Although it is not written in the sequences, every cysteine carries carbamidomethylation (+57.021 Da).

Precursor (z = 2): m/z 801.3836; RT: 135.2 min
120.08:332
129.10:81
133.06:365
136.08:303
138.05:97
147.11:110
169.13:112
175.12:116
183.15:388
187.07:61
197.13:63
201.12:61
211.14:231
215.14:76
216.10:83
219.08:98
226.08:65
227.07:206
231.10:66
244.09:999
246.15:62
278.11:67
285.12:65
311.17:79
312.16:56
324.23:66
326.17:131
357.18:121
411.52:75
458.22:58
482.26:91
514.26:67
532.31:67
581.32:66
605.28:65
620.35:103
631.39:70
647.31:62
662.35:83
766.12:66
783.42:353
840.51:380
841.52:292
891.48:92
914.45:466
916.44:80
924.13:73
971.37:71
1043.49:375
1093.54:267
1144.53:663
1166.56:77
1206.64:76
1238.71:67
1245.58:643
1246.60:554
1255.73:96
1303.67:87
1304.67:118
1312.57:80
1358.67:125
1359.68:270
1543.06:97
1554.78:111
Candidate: DQLTTEMYNFIAR 99%
PTMs: none
Theoretical neutral mass: 1600.7555 Da
Error: -1.8 ppm
Share of listed intensity explained: 49%
Cleavages seen: 9 of 12
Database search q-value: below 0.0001
Measured neutral mass: 1600.753 Da
Order not shown by the fragments: D1-Q2, N9-I11
Assigned peaks:
120.08:332 "immonium F"
129.10:81 "unknown"
133.06:365 "unknown"
136.08:303 "immonium Y"
138.05:97 "unknown"
147.11:110 "unknown"
169.13:112 "unknown"
175.12:116 "y1"
183.15:388 "unknown"
187.07:61 "unknown"
197.13:63 "int(LT-H2O)"
201.12:61 "unknown"
211.14:231 "unknown"
215.14:76 "int(LT)"
216.10:83 "a2"
219.08:98 "unknown"
226.08:65 "b2-H2O"
227.07:206 "b2-NH3"
231.10:66 "int(TE)"
244.09:999 "b2"
246.15:62 "y2"
278.11:67 "int(YN)"
285.12:65 "unknown"
311.17:79 "unknown"
312.16:56 "unknown"
324.23:66 "unknown"
326.17:131 "unknown"
357.18:121 "b3"
411.52:75 "unknown"
458.22:58 "b4"
482.26:91 "unknown"
514.26:67 "unknown"
532.31:67 "unknown"
581.32:66 "unknown"
605.28:65 "unknown"
620.35:103 "y5"
631.39:70 "unknown"
647.31:62 "unknown"
662.35:83 "unknown"
766.12:66 "unknown"
783.42:353 "y6"
840.51:380 "unknown"
841.52:292 "unknown"
891.48:92 "unknown"
914.45:466 "y7"
916.44:80 "unknown"
924.13:73 "unknown"
971.37:71 "unknown"
1043.49:375 "y8"
1093.54:267 "unknown"
1144.53:663 "y9"
1166.56:77 "unknown"
1206.64:76 "unknown"
1238.71:67 "unknown"
1245.58:643 "y10"
1246.60:554 "unknown"
1255.73:96 "unknown"
1303.67:87 "unknown"
1304.67:118 "unknown"
1312.57:80 "unknown"
1358.67:125 "y11"
1359.68:270 "unknown"
1543.06:97 "unknown"
1554.78:111 "unknown"

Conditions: The sample under study is from Mytilus edulis. Sample conditions: material: digestive gland mitochondria; extract: phosphoprotein enrichment; treatment: hypoxia-reoxygenation (10 min anoxia, 15 min reoxygenation). Proteolytic enzyme: trypsin. Acquired on Q Exactive.